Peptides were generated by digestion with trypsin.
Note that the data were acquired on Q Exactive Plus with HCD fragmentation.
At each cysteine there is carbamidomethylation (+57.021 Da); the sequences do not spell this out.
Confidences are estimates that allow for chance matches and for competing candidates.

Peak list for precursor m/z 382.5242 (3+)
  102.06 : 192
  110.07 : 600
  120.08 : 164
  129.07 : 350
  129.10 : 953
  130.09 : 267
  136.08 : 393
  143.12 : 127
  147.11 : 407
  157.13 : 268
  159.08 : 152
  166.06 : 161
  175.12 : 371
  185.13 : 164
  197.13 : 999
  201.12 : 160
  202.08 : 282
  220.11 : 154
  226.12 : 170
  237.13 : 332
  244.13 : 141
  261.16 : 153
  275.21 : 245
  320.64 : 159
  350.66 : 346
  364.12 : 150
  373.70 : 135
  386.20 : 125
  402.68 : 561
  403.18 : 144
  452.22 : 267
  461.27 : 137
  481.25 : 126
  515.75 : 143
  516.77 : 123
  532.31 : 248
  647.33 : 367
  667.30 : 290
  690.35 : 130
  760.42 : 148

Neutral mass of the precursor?
1144.551 Da, obtained as 3 × (m/z − 1.00728).

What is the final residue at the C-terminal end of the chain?
It is lysine (K).

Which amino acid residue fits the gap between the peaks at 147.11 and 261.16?
The observed gap, 114.05, agrees with the residue mass of asparagine (N), 114.04.

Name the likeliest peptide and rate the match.
#1 EIVHYNENK, probability 99%

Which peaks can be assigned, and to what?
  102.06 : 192 [a1]
  110.07 : 600 [imm(H)]
  120.08 : 164 [?]
  129.07 : 350 [?]
  129.10 : 953 [y1-H2O]
  130.09 : 267 [y1-NH3]
  136.08 : 393 [imm(Y)]
  143.12 : 127 [?]
  147.11 : 407 [y1]
  157.13 : 268 [?]
  159.08 : 152 [?]
  166.06 : 161 [?]
  175.12 : 371 [?]
  185.13 : 164 [?]
  197.13 : 999 [?]
  201.12 : 160 [?]
  202.08 : 282 [?]
  220.11 : 154 [?]
  226.12 : 170 [?]
  237.13 : 332 [?]
  244.13 : 141 [y2-NH3]
  261.16 : 153 [y2]
  275.21 : 245 [?]
  320.64 : 159 [?]
  350.66 : 346 [?]
  364.12 : 150 [?]
  373.70 : 135 [?]
  386.20 : 125 [?]
  402.68 : 561 [y6++]
  403.18 : 144 [?]
  452.22 : 267 [y7++]
  461.27 : 137 [?]
  481.25 : 126 [?]
  515.75 : 143 [?]
  516.77 : 123 [?]
  532.31 : 248 [?]
  647.33 : 367 [?]
  667.30 : 290 [y5]
  690.35 : 130 [?]
  760.42 : 148 [?]
Likely interfering peptide: IASNLDAADKK, charge 3, m/z 382.54; its peaks: b2 185.13, y2 275.21, b4 386.20, y5 532.31, y6 647.33, y7 760.42